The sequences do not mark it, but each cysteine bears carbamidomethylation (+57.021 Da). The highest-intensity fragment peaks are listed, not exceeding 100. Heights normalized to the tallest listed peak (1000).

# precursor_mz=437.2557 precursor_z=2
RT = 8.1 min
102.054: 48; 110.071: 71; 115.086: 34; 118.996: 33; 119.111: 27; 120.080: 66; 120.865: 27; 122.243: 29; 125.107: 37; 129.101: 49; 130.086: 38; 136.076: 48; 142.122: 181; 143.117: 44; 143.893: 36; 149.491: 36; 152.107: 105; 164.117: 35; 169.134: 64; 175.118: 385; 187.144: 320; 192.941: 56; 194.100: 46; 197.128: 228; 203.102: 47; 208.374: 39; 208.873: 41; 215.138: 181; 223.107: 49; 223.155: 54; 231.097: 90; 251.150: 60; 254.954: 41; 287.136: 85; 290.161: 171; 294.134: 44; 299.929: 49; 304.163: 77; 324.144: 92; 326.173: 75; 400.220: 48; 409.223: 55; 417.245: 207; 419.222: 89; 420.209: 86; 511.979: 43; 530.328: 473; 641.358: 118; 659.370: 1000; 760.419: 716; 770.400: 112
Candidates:
1. LTELLER - 80%
2. ITEILER - 20%
Measured neutral mass: 872.497 Da
Peak labels, assuming the first: 175.12 = y1 | 304.16 = y2 | 417.25 = y3 | 530.33 = y4 | 659.37 = y5 | 760.42 = y6 | 215.14 = b2 | 287.14 = y2-NH3 | 400.22 = y3-NH3 | 641.36 = y5-H2O | 197.13 = b2-H2O | 326.17 = b3-H2O | 187.14 = a2 | 203.10 = internal TE-CO | 231.10 = internal TE | 102.05 = Imm-E

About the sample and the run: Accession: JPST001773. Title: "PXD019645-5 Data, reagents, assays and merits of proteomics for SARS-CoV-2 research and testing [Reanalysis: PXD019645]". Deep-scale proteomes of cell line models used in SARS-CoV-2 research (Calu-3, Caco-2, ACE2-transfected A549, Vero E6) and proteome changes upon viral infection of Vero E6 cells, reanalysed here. Proteins were digested with trypsin. The instrument was Orbitrap Fusion Lumos.